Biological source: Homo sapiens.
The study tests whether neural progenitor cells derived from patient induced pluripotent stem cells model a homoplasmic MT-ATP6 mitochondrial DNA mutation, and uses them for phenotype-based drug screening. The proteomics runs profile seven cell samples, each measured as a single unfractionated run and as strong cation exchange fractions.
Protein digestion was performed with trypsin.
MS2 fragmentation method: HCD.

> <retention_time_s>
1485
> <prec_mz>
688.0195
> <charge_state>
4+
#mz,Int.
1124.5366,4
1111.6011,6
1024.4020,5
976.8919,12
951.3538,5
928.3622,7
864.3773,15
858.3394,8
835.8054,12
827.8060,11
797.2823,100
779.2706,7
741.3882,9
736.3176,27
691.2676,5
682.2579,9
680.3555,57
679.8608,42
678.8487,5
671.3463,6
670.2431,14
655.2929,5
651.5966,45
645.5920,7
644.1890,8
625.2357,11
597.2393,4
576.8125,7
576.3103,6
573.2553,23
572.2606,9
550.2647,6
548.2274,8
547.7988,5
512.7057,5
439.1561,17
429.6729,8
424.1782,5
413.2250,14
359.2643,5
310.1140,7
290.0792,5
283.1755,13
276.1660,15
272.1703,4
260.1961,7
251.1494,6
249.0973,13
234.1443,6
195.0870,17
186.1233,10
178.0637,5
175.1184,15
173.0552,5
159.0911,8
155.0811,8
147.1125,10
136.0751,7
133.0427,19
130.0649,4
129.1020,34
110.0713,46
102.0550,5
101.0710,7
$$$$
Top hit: HGDEWGDPGKC(cam)ENGDAC(cam)QYC(cam)HTR (prob. 0.99)
Modified residues: carbamidomethylation on C11, carbamidomethylation on C17 and carbamidomethylation on C20
Molecular formula: C110H157N37O41S3
Monoisotopic mass: 2748.0500 Da
Protein match: RING finger protein unkempt homolog (UNK, Q9C0B0)
Position in protein: 262-284
Neutral mass: 2748.049 Da
Order taken from the database: H1-G2, C11-E12, N13-D15
Peaks accounted for: imm(Q) at 101.0710 | imm(E) at 102.0550 | imm(H) at 110.0713 | imm(C(cam)) at 133.0427 | imm(Y) at 136.0751 | internal-PG at 155.0811 | imm(W) at 159.0911 | internal-GD at 173.0552 | y1+ at 175.1184 | internal-GK at 186.1233 | b2+ at 195.0870 | y2+ at 276.1660 | internal-PGK at 283.1755 | internal-C(cam)E at 290.0792 | b3+ at 310.1140 | y3+ at 413.2250 | y6-NH3++ at 424.1782 | b4+ at 439.1561 | y7++ at 512.7057 | y8++ at 548.2274 | y4+ at 573.2553 | a5+ at 597.2393 | b5+ at 625.2357 | y16+++ at 651.5966 | b6+ at 682.2579 | y11++ at 691.2676 | y5+ at 736.3176 | b7-H2O+ at 779.2706 | b7+ at 797.2823 | b15++ at 827.8060 | y13++ at 835.8054 | y6+ at 864.3773 | y15++ at 928.3622 | b9+ at 951.3538 | y16++ at 976.8919 | y7+ at 1024.4020